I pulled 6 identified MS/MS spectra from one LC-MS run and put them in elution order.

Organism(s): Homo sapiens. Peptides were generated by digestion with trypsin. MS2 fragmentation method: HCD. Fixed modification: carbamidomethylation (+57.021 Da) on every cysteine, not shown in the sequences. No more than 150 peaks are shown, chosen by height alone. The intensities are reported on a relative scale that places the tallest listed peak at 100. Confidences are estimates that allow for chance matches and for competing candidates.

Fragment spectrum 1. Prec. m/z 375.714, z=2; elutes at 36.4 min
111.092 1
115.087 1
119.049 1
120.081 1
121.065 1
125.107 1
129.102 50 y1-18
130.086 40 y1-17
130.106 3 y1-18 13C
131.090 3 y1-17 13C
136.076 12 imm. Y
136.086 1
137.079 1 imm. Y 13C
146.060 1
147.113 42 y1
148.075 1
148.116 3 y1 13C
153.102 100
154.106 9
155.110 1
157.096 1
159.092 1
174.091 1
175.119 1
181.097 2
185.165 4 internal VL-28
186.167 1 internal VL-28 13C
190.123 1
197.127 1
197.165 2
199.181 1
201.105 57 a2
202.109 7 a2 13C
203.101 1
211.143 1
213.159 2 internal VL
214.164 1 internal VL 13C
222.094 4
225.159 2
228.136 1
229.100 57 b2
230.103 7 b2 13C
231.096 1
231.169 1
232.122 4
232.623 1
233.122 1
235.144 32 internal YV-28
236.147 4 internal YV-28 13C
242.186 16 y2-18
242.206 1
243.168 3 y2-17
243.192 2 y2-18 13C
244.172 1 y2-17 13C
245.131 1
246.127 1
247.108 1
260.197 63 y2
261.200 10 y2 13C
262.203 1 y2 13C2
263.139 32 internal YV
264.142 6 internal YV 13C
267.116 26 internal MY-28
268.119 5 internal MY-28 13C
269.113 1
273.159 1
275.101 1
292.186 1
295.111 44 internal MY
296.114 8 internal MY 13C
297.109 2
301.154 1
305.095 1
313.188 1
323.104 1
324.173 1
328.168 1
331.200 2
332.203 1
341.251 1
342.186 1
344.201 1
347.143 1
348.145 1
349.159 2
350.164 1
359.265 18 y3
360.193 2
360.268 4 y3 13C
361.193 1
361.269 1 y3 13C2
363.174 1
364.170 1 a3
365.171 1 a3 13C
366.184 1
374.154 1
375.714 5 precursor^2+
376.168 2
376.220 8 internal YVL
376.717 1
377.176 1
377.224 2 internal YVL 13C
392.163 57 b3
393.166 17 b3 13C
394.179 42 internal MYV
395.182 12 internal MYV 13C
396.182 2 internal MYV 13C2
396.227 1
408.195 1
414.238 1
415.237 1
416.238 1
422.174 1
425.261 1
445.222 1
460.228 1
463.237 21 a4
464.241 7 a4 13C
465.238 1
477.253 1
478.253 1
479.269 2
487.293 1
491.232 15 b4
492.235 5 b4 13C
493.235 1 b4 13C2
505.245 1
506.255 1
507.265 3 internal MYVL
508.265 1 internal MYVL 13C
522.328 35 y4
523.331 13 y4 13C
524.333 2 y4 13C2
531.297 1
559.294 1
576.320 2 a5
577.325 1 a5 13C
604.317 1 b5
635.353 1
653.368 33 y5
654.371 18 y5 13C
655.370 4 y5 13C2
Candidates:
1. PMYVLK | almost certain, 98%

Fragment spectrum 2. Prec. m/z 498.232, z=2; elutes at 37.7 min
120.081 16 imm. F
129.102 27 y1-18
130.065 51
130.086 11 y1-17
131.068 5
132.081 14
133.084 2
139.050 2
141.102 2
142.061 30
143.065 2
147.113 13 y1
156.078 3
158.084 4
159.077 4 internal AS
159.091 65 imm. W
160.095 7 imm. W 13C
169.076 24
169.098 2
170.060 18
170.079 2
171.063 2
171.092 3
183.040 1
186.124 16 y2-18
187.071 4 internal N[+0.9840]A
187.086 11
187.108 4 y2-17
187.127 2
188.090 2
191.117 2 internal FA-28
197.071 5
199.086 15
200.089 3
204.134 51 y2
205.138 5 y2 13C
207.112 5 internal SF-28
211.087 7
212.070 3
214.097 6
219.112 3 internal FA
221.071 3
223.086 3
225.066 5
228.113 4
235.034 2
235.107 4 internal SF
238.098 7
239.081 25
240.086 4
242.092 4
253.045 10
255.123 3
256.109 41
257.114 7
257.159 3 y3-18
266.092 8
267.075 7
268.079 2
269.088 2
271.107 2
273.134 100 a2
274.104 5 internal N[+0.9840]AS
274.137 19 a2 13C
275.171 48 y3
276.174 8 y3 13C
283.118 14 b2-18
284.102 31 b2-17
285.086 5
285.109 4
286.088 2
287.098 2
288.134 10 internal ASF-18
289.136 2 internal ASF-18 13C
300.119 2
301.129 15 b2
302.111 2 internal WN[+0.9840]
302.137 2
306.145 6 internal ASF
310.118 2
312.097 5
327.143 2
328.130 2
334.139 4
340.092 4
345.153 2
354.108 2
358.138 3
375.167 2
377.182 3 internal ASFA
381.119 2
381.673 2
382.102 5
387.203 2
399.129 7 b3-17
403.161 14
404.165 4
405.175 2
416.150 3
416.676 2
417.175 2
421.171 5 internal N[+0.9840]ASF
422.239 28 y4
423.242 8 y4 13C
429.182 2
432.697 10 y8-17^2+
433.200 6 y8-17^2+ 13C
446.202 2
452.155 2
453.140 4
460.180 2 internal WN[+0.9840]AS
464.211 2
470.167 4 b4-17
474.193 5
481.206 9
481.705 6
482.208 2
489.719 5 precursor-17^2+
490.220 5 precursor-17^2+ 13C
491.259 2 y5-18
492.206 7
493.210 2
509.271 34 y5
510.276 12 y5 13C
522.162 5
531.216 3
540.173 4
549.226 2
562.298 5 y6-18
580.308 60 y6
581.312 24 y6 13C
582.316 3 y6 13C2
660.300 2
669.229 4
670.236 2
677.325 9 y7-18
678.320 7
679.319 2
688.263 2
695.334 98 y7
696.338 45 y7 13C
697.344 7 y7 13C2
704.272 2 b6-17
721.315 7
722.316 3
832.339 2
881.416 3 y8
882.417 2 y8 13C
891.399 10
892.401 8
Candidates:
1. NWN[+0.9840]ASFAGK | almost certain, 99%

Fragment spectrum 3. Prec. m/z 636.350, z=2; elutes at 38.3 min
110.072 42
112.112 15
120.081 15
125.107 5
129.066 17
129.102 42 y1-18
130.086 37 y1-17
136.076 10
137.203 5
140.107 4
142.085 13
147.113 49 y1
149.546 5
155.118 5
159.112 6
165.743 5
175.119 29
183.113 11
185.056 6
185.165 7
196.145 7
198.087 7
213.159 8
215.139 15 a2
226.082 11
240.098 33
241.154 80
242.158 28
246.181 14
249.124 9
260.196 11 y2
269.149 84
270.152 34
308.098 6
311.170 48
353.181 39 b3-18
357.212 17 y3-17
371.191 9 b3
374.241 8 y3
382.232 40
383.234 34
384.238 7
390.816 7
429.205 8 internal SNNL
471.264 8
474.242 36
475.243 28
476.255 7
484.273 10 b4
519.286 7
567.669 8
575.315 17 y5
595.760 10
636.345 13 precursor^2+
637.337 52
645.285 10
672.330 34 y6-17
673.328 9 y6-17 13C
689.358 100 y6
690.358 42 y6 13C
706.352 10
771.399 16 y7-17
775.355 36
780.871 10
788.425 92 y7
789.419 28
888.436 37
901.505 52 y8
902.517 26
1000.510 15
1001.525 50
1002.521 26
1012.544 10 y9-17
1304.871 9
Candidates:
1. [+42.0106]-LSQLVNSNNLK | almost certain, 99%

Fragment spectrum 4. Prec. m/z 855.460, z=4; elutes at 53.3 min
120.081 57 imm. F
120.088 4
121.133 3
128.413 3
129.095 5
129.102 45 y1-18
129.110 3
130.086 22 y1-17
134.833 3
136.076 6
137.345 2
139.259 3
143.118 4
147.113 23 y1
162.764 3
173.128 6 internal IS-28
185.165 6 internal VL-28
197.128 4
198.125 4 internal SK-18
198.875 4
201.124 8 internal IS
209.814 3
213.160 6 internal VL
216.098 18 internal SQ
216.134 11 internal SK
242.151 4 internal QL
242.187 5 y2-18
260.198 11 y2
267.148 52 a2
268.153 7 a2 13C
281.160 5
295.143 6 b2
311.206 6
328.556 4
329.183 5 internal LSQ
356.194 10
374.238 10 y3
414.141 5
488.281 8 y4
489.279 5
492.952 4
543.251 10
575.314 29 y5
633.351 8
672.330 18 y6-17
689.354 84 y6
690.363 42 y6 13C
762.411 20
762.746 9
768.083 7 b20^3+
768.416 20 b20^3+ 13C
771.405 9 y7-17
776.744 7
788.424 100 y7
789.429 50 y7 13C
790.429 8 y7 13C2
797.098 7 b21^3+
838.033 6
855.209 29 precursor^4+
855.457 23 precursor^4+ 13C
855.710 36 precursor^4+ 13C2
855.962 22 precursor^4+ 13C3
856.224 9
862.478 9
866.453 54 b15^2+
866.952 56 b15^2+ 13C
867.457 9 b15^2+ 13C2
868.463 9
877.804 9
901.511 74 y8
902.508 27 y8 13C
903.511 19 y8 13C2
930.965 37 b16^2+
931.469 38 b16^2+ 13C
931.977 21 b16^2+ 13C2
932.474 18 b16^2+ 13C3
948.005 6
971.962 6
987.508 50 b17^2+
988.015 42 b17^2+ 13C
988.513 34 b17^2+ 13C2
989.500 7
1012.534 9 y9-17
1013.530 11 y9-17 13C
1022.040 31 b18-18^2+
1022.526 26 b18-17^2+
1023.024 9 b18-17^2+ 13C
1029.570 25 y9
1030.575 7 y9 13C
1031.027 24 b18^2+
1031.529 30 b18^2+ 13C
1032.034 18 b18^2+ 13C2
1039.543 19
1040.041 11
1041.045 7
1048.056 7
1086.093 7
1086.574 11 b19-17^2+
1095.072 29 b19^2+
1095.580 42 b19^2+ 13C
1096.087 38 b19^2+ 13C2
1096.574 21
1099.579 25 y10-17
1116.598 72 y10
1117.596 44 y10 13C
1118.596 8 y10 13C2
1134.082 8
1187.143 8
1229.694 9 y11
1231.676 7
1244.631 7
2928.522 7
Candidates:
1. FFGDQVLRINVRNGDEISKLSQLVNSNNLK via the M+1 peak | highly likely, 90%

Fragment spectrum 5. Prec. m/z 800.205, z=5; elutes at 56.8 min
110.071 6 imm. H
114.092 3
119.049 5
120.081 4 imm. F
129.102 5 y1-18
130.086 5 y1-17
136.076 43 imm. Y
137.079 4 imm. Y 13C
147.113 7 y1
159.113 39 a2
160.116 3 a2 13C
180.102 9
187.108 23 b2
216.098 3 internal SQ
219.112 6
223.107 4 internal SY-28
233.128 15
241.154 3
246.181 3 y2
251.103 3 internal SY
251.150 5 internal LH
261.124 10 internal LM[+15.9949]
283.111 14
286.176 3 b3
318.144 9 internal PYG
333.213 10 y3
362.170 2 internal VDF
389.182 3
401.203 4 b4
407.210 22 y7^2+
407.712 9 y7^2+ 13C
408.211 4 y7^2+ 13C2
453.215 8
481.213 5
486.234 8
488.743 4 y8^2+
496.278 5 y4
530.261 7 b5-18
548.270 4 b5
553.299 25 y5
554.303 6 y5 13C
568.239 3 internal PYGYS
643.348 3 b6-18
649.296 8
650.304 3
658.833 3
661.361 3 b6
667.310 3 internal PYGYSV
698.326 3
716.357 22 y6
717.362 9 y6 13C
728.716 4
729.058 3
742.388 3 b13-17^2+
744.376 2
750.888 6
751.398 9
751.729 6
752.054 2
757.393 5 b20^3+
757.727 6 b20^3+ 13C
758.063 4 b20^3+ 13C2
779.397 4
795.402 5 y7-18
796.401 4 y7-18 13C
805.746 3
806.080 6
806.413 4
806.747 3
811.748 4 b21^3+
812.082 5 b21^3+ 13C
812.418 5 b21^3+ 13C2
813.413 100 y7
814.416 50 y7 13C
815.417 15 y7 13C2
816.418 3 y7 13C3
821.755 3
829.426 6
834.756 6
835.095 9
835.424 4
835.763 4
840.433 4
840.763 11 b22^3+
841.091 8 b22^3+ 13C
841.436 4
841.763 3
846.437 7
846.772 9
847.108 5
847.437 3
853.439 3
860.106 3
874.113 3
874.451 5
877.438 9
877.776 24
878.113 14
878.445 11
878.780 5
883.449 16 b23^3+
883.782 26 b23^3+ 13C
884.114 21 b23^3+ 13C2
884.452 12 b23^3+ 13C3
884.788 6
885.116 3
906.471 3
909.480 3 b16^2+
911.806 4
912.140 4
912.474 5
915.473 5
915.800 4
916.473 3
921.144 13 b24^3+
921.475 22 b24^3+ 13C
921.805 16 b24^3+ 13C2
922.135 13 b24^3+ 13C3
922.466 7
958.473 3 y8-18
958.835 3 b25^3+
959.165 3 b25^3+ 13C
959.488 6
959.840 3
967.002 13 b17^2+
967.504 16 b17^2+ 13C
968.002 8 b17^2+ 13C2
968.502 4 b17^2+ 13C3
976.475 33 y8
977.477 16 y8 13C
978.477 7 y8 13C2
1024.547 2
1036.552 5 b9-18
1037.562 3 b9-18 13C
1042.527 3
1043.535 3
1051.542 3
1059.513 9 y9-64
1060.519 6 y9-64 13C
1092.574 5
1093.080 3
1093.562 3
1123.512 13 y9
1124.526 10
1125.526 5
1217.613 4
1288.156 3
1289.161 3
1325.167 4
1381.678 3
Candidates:
1. SVVDFIQKHGNFKGFIDLHSYSQLLM[+15.9949]YPYGYSVK | almost certain, 99%

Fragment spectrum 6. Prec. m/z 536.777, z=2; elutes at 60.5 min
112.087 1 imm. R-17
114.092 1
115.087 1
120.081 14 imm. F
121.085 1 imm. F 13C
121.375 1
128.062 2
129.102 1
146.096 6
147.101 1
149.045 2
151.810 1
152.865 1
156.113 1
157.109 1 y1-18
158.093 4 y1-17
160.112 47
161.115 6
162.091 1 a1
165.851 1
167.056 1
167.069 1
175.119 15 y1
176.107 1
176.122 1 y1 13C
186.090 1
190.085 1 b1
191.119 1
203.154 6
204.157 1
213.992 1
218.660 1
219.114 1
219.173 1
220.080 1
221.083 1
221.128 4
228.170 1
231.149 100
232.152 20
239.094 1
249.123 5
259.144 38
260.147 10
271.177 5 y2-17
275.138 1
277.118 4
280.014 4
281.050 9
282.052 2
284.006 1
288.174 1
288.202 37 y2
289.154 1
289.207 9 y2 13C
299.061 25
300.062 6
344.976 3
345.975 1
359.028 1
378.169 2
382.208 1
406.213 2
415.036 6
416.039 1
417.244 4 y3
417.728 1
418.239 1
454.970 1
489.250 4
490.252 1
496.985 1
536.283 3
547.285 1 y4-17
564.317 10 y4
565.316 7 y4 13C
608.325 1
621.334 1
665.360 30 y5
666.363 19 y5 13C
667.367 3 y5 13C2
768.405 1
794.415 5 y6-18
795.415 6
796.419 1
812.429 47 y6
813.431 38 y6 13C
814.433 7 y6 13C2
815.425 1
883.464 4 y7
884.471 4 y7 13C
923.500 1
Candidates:
1. [+42.0106]-FAFTFELR | almost certain, 99%